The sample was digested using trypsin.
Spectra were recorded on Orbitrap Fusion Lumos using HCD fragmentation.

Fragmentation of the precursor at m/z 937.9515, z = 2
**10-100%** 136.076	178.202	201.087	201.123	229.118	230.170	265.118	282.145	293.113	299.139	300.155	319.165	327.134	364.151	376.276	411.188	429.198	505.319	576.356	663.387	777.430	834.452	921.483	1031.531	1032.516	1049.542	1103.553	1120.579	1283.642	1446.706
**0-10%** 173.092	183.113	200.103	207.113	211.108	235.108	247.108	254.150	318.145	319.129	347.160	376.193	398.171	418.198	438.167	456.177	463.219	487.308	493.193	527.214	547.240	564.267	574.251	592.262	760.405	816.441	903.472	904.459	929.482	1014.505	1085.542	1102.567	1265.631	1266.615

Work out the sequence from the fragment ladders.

The precursor is at m/z 937.9515, its charge is 2+, and its neutral mass is 1873.888 Da.

y series, reading in from the C-terminus, initial value water plus a proton (19.018):
y1 376.276: +357.258 = K(+229.16)
y2 505.319: +129.043 = E
y3 576.356: +71.037 = A
y4 663.387: +87.031 = S
y5 777.430: +114.043 = N
y6 834.452: +57.022 = G
y7 921.483: +87.031 = S
y8 1049.542: +128.059 = Q
y9 1120.579: +71.037 = A
y10 1283.642: +163.063 = Y
y11 1446.706: +163.064 = Y
MH+ minus the last y ion: 428.19 = residues not identified by this step

b ladder as read from the N-terminus, with a proton (1.007) as the base:
b2 229.118: +228.111 = a gap that may be D + L/I, or E + V, or M + P (this step gives no order)
b3 300.155: +71.037 = A
b4 429.198: +129.043 = E
b5 592.262: +163.064 = Y

Sequence with mass gaps: [228.111]AEYYAQSGNSAEK[TMT6plex].

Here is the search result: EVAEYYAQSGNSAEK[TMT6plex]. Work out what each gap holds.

The gap of 228.111 is EV, calculated 228.111.
The peptide's calculated mass is 1873.890 Da.

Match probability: 99%
Marked peaks: 136.076 Imm-Y, 173.092 int. AE-CO, 200.103 int. AQ, 201.087 int. AE, 201.123 a2, 207.113 int. YA-CO, 211.108 b2-H2O, 229.118 b2, 230.170 intact tag, 235.108 int. YA, 265.118 int. EY-CO, 282.145 b3-H2O, 293.113 int. EY, 299.139 int. YY-CO, 300.155 b3, 327.134 int. YY, 364.151 int. AEY, 376.276 y1, 398.171 int. YYA, 411.188 b4-H2O, 429.198 b4, 438.167 int. EYY-H2O, 456.177 int. EYY, 463.219 int. VAEY, 487.308 y2-H2O, 505.319 y2, 527.214 int. AEYY, 564.267 a5, 574.251 b5-H2O, 576.356 y3, 592.262 b5, 663.387 y4, 760.405 y5-NH3, 777.430 y5, 816.441 y6-H2O, 834.452 y6, 903.472 y7-H2O, 904.459 y7-NH3, 921.483 y7, 1031.531 y8-H2O, 1032.516 y8-NH3, 1049.542 y8, 1102.567 y9-H2O, 1103.553 y9-NH3, 1120.579 y9, 1265.631 y10-H2O, 1266.615 y10-NH3, 1283.642 y10, 1446.706 y11